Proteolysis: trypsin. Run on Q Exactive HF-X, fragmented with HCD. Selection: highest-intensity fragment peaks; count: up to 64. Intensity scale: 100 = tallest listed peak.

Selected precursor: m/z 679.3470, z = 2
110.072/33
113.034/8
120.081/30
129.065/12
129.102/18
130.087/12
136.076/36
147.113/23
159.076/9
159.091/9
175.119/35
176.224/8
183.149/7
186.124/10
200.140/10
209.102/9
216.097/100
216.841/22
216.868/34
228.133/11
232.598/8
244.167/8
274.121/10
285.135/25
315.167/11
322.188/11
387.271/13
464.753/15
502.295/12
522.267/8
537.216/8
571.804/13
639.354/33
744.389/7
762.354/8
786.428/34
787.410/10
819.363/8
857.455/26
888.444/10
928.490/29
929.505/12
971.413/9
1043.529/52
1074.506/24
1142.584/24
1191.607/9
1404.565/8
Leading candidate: TNVDAAFHDLVR
Estimated probability: 99%
Mass error: +0.6 ppm
Cleavages seen: 9 of 11
Observed mass: 1356.679 Da
Fragment assignments: 110.072 immonium H; 120.081 immonium F; 175.119 y1; 216.097 b2; 285.135 internal-FH; 315.167 b3; 387.271 y3; 464.753 y8^2+; 502.295 y4; 522.267 y9^2+; 571.804 y10^2+; 639.354 y5; 786.428 y6; 857.455 y7; 928.490 y8; 971.413 b9; 1043.529 y9; 1142.584 y10